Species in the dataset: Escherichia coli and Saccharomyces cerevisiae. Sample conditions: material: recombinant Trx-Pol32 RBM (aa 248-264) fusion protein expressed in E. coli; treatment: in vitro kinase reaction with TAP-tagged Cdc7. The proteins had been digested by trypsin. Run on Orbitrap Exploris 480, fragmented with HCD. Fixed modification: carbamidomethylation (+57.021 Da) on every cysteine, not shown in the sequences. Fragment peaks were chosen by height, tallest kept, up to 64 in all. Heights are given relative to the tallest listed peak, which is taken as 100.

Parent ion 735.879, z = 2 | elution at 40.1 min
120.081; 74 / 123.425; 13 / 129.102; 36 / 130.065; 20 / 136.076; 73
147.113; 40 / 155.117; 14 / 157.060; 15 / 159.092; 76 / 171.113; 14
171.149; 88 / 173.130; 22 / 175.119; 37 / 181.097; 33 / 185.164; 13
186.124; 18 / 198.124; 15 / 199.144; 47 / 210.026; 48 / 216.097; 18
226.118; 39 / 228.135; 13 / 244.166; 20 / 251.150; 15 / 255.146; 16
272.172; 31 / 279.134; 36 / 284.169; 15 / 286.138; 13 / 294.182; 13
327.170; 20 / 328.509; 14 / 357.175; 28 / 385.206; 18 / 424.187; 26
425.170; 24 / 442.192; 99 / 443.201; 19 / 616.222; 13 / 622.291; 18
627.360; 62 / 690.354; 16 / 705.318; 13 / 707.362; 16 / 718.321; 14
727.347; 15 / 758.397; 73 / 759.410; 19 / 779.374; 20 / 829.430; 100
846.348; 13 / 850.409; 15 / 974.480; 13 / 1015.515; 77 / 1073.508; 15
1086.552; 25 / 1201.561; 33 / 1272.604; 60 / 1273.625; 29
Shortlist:
1. VVADAWAMGGQIPR, confident
Bond coverage: 9 of 13; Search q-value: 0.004; Organism: Escherichia coli; Peptide ends: one end was not made by the enzyme
Explained peaks:
120.081; 74 ? / 123.425; 13 ? / 129.102; 36 ? / 130.065; 20 ? / 136.076; 73 ?
147.113; 40 ? / 155.117; 14 ? / 157.060; 15 ? / 159.092; 76 immonium W / 171.113; 14 internal VA
171.149; 88 a(2) / 173.130; 22 ? / 175.119; 37 y(1) / 181.097; 33 ? / 185.164; 13 ?
186.124; 18 ? / 198.124; 15 ? / 199.144; 47 b(2) / 210.026; 48 ? / 216.097; 18 ?
226.118; 39 ? / 228.135; 13 ? / 244.166; 20 ? / 251.150; 15 ? / 255.146; 16 y(2)-NH3
272.172; 31 y(2) / 279.134; 36 ? / 284.169; 15 ? / 286.138; 13 internal VAD / 294.182; 13 ?
327.170; 20 ? / 328.509; 14 ? / 357.175; 28 internal VADA / 385.206; 18 b(4) / 424.187; 26 ?
425.170; 24 ? / 442.192; 99 ? / 443.201; 19 ? / 616.222; 13 ? / 622.291; 18 ?
627.360; 62 y(6) / 690.354; 16 ? / 705.318; 13 ? / 707.362; 16 ? / 718.321; 14 ?
727.347; 15 ? / 758.397; 73 y(7) / 759.410; 19 ? / 779.374; 20 ? / 829.430; 100 y(8)
846.348; 13 ? / 850.409; 15 ? / 974.480; 13 ? / 1015.515; 77 y(9) / 1073.508; 15 ?
1086.552; 25 y(10) / 1201.561; 33 y(11) / 1272.604; 60 y(12) / 1273.625; 29 ?